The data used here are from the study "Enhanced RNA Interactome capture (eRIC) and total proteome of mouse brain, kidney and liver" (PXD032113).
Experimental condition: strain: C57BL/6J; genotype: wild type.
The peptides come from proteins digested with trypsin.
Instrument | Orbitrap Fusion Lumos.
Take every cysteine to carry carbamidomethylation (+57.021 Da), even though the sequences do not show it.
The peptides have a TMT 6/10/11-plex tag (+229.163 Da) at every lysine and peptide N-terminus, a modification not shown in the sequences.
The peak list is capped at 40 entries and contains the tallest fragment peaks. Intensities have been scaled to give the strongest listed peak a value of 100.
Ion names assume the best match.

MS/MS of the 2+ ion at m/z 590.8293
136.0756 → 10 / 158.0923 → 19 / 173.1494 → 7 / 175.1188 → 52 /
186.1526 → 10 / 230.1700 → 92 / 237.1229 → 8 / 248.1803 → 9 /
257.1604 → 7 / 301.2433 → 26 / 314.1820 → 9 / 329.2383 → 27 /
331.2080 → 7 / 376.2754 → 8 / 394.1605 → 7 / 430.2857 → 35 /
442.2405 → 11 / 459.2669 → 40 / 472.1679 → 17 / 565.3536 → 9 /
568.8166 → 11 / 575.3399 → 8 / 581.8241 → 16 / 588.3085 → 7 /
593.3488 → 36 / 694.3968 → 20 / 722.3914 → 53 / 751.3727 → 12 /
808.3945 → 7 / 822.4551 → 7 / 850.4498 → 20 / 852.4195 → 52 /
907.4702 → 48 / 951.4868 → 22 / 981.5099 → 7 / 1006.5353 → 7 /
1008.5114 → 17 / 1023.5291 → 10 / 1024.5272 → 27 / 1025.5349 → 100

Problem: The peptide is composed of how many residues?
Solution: 8 residues in total.

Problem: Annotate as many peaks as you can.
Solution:
175.1188 → y1 +R
331.2080 → y3 +GV
459.2669 → y4 +Q
588.3085 → y5 +E
751.3727 → y6 +Y
852.4195 → y7 +T
329.2383 → b1 +V
430.2857 → b2 +T
593.3488 → b3 +Y
722.3914 → b4 +E
850.4498 → b5 +Q
907.4702 → b6 +G
1006.5353 → b7 +V
158.0923 → y1-NH3
257.1604 → y2-NH3
314.1820 → y3-NH3
442.2405 → y4-NH3
575.3399 → b3-H2O
301.2433 → a1
565.3536 → a3
694.3968 → a4
822.4551 → a5
581.8241 → precursor-H2O++
394.1605 → internal-TYE
136.0756 → imm Y
230.1700 → cleaved tag

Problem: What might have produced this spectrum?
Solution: VTYEQGVR (confidence 0.99)

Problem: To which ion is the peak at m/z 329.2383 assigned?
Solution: m/z 329.2383 corresponds to b1, i.e. the first residue (V), charge 1+.

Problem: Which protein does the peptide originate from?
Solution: RNA-binding protein Nova-2 (Nova2, A0A1W2P872), residues 477 to 484.